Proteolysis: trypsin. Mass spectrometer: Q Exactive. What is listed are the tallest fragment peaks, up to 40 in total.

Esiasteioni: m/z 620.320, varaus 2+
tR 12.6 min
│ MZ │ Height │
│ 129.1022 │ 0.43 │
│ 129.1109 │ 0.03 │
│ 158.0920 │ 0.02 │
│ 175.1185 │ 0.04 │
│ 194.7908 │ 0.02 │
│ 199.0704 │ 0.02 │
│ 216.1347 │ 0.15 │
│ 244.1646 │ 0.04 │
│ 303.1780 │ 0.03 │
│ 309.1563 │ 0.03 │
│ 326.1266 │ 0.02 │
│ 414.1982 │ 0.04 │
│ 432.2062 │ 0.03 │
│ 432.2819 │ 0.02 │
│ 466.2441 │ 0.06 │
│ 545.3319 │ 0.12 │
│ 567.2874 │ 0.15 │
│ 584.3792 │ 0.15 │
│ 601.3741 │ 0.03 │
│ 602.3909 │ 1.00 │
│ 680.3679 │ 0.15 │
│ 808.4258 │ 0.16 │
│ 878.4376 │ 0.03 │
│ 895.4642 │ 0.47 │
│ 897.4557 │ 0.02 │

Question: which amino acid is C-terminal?
R, that is, arginine.

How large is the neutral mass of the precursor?
M = (m/z − 1.00728) × 2 = 1238.625 Da.

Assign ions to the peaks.
175.1185 (y1 +R), 303.1780 (y3 +GA), 466.2441 (y4 +Y), 567.2874 (y5 +T), 680.3679 (y6 +L), 808.4258 (y7 +Q), 895.4642 (y8 +S), 432.2062 (b4), 158.0920 (y1-NH3), 878.4376 (y8-NH3), 199.0704 (b2-H2O), 414.1982 (b4-H2O)

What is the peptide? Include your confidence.
[+42.0106]-SSKSQLTYGAR
Conf.: very high

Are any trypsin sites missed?
missed=1; after K3.